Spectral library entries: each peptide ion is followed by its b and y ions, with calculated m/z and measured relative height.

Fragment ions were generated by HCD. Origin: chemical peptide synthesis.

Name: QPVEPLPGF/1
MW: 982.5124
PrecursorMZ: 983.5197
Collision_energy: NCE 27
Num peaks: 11
226.1186 3 b2+
320.1605 100 y3+
325.1870 8 b3+
433.2445 5 y4+
454.2296 18 b4+
530.2973 43 y5+
551.2824 3 b5+
659.3399 9 y6+
664.3665 42 b6+
761.4192 1 b7+
855.4611 4 y8+

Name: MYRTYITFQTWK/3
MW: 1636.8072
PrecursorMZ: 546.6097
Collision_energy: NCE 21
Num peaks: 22
147.1128 5 y1+
333.1921 5 y2+
355.1870 16 y5++
358.1653 18 b5++
405.7109 32 y6++
414.7073 24 b6++
434.2398 14 y3+
462.2529 7 y7++
465.2311 26 b7++
538.7653 5 b8++
552.2599 3 b4+
562.2984 32 y4+
602.7946 4 b9++
653.3184 3 b10++
672.3589 10 y10++
709.3668 56 y5+
715.3232 58 b5+
753.8906 41 y11++
810.4145 100 y6+
828.4073 37 b6+
923.4985 10 y7+
929.4550 15 b7+

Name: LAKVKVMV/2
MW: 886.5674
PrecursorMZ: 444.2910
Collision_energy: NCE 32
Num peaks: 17
118.0863 91 y1+
185.1284 60 b2+
249.1267 61 y2+
313.2234 16 b3+
320.2312 8 b6++
348.1952 10 y3+
352.2304 75 y6++
385.7515 24 b7++
387.7489 68 y7++
412.2918 55 b4+
476.2901 62 y4+
540.3868 14 b5+
575.3585 84 y5+
639.4552 43 b6+
703.4535 100 y6+
770.4957 20 b7+
774.4906 67 y7+

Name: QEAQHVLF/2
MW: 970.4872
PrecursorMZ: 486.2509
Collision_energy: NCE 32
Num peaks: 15
166.0863 100 y1+
258.1085 12 b2+
279.1703 49 y2+
297.6352 26 b5++
329.1456 11 b3+
347.1694 19 b6++
378.2387 11 y3+
403.7114 7 b7++
457.2041 7 b4+
515.2977 12 y4+
594.2631 53 b5+
643.3562 4 y5+
693.3315 21 b6+
714.3933 14 y6+
806.4155 4 b7+

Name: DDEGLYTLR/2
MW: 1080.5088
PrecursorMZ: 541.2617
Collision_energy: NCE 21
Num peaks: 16
175.1190 6 y1+
231.0612 49 b2+
288.2030 8 y2+
333.2027 1 y5++
360.1038 26 b3+
389.2507 33 y3+
417.1252 23 b4+
426.2347 11 y7++
483.7482 2 y8++
530.2093 25 b5+
552.3140 100 y4+
665.3981 18 y5+
693.2726 5 b6+
722.4196 76 y6+
794.3203 2 b7+
851.4622 29 y7+

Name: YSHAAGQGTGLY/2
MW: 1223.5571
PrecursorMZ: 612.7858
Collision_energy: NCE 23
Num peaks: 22
182.0812 60 y1+
251.1026 1 b2+
295.1652 19 y2+
352.1867 10 y3+
388.1616 3 b3+
437.1961 3 b9++
453.2344 4 y4+
459.1987 6 b4+
465.7068 41 b10++
510.2558 7 y5+
522.2489 44 b11++
530.2358 13 b5+
587.2573 4 b6+
638.3144 2 y6+
695.3359 5 y7+
715.3158 24 b7+
766.3730 2 y8+
772.3373 10 b8+
837.4101 1 y9+
873.3849 23 b9+
930.4064 100 b10+
1043.4905 65 b11+

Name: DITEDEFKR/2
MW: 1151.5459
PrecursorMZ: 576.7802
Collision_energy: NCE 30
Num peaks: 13
175.1190 9 y1+
229.1183 29 b2+
303.2139 3 y2+
330.1660 9 b3+
347.6796 3 y5++
412.2009 4 y6++
450.2823 6 y3+
462.7247 79 y7++
519.2667 10 y8++
579.3250 13 y4+
694.3519 33 y5+
823.3945 35 y6+
924.4421 100 y7+

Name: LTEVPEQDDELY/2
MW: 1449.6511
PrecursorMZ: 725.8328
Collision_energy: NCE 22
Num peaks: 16
182.0812 73 y1+
215.1390 11 b2+
295.1652 26 y2+
344.1816 38 b3+
443.2500 59 b4+
540.3028 3 b5+
654.2617 2 y5+
669.3454 6 b6+
782.3203 4 y6+
797.4039 9 b7+
912.4309 2 b8+
1008.4156 100 y8+
1027.4579 5 b9+
1107.4840 3 y9+
1156.5005 68 b10+
1269.5845 37 b11+